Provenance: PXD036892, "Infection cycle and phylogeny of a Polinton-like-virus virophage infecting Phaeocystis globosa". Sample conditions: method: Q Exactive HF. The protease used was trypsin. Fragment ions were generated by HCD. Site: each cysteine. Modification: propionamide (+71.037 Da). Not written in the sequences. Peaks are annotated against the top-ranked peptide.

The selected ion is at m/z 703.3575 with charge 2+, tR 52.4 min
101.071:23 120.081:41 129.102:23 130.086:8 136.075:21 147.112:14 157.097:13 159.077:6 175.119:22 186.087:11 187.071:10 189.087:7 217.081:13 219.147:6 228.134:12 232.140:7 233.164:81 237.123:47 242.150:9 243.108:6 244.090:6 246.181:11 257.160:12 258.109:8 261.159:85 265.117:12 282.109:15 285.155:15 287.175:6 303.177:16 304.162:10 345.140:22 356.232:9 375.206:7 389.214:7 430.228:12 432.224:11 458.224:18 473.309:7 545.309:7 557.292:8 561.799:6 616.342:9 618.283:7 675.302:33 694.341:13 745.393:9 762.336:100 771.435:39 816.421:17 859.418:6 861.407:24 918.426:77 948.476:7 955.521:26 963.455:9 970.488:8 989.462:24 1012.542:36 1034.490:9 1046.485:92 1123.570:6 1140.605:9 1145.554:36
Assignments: 175.119: y1 +R; 303.177: y3 +GA; 432.224: y4 +E; 618.283: y6 +GE; 675.302: y7 +G; 762.336: y8 +S; 861.407: y9 +V; 918.426: y10 +G; 989.462: y11 +A; 1046.485: y12 +G; 1145.554: y13 +V; 261.159: b2 +LF; 545.309: b6; 233.164: a2; 129.102: int(VG-CO); 157.097: int(VG); 159.077: int(GE-CO); 186.087: int(GAG); 187.071: int(GE); 228.134: int(VGA); 258.109: int(EGA); 285.155: int(VGAG); 304.162: int(FVG); 120.081: imm. F
Possible sequences:
#1 LFVGAGVSGGEEGAR: 99%
Formula: C60H96N18O21; Error: +0.5 ppm; Intensity explained: 59%; Protein: 6-phosphogluconate dehydrogenase, decarboxylating (PANT1444_LOCUS8760, A0A7S0EHA0); Location: 142-156